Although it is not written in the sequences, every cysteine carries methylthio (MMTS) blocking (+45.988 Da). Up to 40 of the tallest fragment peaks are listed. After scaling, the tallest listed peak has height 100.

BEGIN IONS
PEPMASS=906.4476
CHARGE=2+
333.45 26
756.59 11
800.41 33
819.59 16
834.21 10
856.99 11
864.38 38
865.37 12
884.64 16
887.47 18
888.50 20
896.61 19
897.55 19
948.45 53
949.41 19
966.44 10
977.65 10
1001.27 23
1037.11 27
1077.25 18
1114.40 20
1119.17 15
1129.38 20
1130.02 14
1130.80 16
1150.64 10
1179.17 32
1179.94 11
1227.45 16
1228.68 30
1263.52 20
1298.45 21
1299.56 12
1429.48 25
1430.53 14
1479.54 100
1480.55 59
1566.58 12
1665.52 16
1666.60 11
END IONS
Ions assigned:
| m/z | ion |
|---|---|
| 864.38 | y7 |
| 1001.27 | y8 |
| 1114.40 | y9 |
| 1227.45 | y10 |
| 1298.45 | y11 |
| 1429.48 | y12 |
| 800.41 | y14^2 |
| 856.99 | y15^2 |
| 948.45 | b9 |
| 1263.52 | b12 |
| 1479.54 | b14 |
| 865.37 | y7+i |
| 949.41 | b9+i |
| 1299.56 | y11+i |
| 1430.53 | y12+i |
| 1480.55 | b14+i |
Putative peptide: VLGIMALIDEGETDWK, carrying a sodium ion in place of a proton (+21.982 Da) at an undetermined site
Certainty: 90%
Runners-up: none
Protein match: Inorganic pyrophosphatase (BEMITA_LOCUS9776, A0A9P0CAM6) | Location: 95-110 | Precursor neutral mass: 1810.881 Da

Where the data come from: The sample was sourced from Bemisia tabaci. Adults ground in liquid nitrogen, TCA-acetone precipitation, urea solubilisation, DTT reduction, MMTS blocking, trypsin digestion, SPE desalting; nanoLC C18 on LTQ Orbitrap Velos, top-10 DDA, triplicate injections with blanks. Experimental condition: material: whole adult insects; medium: cotton seedlings. Enzymatic digestion was performed using trypsin. Instrument = LTQ Orbitrap Velos. Fragment m/z values are accurate only to about 0.5.